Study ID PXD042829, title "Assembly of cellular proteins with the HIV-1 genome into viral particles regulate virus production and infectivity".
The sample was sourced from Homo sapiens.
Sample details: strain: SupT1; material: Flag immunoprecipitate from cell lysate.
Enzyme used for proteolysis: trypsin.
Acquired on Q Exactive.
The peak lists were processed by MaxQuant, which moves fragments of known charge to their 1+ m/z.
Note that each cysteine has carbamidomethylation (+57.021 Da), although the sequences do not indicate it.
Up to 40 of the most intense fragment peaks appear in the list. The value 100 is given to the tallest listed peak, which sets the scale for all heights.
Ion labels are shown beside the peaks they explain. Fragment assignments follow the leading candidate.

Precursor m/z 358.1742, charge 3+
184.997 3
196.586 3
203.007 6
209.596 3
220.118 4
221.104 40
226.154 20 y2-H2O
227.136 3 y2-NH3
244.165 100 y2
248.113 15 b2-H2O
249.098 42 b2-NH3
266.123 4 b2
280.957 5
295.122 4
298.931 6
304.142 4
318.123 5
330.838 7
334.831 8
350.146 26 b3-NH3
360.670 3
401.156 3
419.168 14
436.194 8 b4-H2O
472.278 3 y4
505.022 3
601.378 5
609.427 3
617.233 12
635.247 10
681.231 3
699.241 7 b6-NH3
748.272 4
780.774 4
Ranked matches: {"QHTSM(ox)DLPK": "good"}
Modified residues: oxidation on M5; Elemental formula: C44H73N13O16S; Matched intensity: 58%; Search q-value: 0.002; Protein match: RNA-binding protein 10 (RBM10, P98175); Protein positions: 707-715; Taxon: Homo sapiens